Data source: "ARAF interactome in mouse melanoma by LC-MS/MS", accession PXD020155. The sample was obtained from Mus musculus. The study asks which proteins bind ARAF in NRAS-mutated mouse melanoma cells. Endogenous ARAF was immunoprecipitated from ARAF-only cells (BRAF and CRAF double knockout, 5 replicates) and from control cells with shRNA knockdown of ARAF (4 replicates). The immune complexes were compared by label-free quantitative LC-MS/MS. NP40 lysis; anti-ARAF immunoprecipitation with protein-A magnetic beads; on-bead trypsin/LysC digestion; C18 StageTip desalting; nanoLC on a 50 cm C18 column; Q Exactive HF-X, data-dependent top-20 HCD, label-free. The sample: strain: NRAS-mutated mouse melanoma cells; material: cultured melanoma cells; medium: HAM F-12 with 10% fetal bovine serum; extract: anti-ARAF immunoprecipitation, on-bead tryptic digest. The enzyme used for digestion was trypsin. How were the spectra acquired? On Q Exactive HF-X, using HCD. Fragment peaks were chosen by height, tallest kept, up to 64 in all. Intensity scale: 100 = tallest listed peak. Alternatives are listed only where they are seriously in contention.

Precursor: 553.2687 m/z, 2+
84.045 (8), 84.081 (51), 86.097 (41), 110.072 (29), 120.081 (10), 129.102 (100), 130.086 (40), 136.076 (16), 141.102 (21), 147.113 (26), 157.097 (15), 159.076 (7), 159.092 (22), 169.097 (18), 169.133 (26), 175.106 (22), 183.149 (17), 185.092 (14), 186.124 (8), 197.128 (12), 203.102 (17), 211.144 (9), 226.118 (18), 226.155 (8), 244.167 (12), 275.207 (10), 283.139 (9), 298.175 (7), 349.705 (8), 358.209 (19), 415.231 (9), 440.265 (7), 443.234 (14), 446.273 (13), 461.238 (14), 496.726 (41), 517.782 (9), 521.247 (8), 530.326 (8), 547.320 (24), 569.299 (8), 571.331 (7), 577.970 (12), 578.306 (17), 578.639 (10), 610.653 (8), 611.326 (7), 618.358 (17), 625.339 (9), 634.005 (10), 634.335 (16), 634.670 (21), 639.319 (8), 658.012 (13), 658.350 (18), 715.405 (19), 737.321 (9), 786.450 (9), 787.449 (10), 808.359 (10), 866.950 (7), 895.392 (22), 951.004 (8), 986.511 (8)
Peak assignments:
| m/z | ion |
|---|---|
| 521.247 | y4 |
| 737.321 | y6 |
| 808.359 | y7 |
| 895.392 | y8 |
| 496.726 | y9^2+ |
| 211.144 | b2 |
| 298.175 | b3 |
| 183.149 | a2 |
| 84.045 | immonium Q-NH3 |
| 86.097 | immonium L/I |
Ranking:
#1 LPSATDMQSR (near certain, 99%)
Modified residues: none; Chemical formula: C44H76N14O17S; Theoretical neutral mass: 1104.5234 Da; Cleavages seen: 5 of 9; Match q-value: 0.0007; Residues the ladder does not order: T5-D6, M7-R10